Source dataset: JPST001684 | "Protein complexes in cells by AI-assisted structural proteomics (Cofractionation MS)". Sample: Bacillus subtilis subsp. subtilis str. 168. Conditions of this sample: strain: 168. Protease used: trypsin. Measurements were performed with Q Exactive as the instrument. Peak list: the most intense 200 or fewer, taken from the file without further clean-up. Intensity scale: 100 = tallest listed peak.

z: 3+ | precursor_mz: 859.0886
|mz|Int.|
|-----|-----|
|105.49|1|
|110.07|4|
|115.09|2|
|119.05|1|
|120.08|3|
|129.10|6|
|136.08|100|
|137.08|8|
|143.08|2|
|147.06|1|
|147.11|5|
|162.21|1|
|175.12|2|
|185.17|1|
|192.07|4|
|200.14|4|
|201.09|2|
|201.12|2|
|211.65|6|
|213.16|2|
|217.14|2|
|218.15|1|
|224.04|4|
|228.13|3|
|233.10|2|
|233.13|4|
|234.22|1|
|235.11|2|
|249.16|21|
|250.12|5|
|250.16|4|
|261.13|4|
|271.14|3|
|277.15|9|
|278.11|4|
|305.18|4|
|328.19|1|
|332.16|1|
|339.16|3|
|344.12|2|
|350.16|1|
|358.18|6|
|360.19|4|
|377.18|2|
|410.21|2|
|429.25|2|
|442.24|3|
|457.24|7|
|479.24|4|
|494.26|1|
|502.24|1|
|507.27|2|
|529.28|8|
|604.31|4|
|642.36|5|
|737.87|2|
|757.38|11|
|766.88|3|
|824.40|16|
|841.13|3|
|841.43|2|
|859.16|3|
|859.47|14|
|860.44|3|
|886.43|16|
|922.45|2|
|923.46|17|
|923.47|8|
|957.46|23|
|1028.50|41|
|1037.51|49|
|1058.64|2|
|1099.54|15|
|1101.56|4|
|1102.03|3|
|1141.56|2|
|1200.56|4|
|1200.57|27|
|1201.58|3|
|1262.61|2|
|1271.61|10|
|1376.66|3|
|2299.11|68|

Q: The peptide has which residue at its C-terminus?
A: K, lysine.

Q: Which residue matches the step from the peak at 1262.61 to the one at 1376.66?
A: The interval measures 114.05 and matches asparagine (N), residue mass 114.04.

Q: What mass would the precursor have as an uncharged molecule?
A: Applying (m/z − 1.00728) × 3 yields 2574.244 Da.

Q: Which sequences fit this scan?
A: YLPPYVFYGVNYAAAEDISHSAK
P(correct): 99%
Runners-up: none close

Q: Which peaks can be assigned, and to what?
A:
  147.11 y1+
  218.15 y2+
  305.18 y3+
  442.24 y4+
  529.28 y5+
  642.36 y6+
  757.38 y7+
  886.43 y8+
  957.46 y9+
  479.24 y9++
  1028.50 y10+
  1099.54 y11+
  1262.61 y12+
  1376.66 y13+
  766.88 y15++
  2299.11 y21+
  277.15 b2+
  129.10 y1-H2O+
  200.14 y2-H2O+
  201.12 y2-NH3+
  1141.56 y21-NH3++
  249.16 a2+
  115.09 int AA-CO
  143.08 int AA
  201.09 int AE
  233.13 int PY-CO
  235.11 int YA
  250.12 int NY-CO
  261.13 int PY
  271.14 int GVN
  278.11 int NY
  358.18 int PPY
  360.19 int PYV
  377.18 int VNY
  410.21 int YVF
  457.24 int PPYV
  604.31 int PPYVF
  110.07 Imm-H
  120.08 Imm-F
  136.08 Imm-Y
  137.08 Imm-Y M+1
  250.16 a2+ M+1

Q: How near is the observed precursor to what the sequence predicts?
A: m/z (calc) = 859.0883; error = +0.3 ppm.

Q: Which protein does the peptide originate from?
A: General stress protein 14 (ywrO, P80871), residues 142 to 164.

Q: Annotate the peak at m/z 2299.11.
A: That's y21+ at m/z 2299.11, in other words the last 21 residues (PPYVFYGVNYAAAEDISHSAK), charge 1+.

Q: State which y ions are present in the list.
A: y1, y2, y3, y4, y5, y6, y7, y8, y9, y10, y11, y12, y13, y15 and y21.